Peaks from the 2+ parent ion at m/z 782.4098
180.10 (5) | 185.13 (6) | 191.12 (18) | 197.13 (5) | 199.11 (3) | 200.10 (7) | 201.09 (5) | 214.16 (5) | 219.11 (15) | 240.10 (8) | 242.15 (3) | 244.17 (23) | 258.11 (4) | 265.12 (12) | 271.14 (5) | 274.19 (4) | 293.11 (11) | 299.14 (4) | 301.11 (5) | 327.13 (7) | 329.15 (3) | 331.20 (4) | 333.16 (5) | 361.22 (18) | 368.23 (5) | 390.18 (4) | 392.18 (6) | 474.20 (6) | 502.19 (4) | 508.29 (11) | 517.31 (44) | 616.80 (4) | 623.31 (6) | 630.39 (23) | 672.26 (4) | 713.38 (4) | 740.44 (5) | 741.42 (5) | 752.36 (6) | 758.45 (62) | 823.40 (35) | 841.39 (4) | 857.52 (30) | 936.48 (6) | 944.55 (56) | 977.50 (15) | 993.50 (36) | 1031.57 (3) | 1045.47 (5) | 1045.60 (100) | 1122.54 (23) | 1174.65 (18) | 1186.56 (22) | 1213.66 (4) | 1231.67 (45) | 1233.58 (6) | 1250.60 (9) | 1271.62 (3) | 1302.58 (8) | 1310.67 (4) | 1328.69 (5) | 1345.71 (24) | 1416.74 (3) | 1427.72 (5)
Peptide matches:
1. FANGETSVQIGVSVR (99%)
PTMs: none
Elemental formula: C67H110N20O23
Calculated monoisotopic mass: 1562.8053 Da
Precursor error: -0.1 ppm
Matched intensity: 59%
Cleavages seen: 12 of 14
Taxon: Saccharomyces cerevisiae
Identified fragments:
191.12 a2
214.16 int. QI-CO
219.11 b2
242.15 int. QI
274.19 y2
301.11 int. NGE
333.16 b3
361.22 y3
390.18 b4
502.19 b5-NH3
517.31 y5
630.39 y6
740.44 y7-H2O
741.42 y7-NH3
758.45 y7
857.52 y8
944.55 y9
1045.60 y10
1174.65 y11
1213.66 y12-H2O
1231.67 y12
1328.69 y13-NH3
1345.71 y13
1416.74 y14

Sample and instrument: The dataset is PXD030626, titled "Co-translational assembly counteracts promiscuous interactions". Source organism: Saccharomyces cerevisiae. The sample: material: affinity pull-down eluate. The sample was digested using trypsin. Spectra from Orbitrap Fusion Lumos. Fragments with a clear isotope pattern were recalculated as singly charged ions.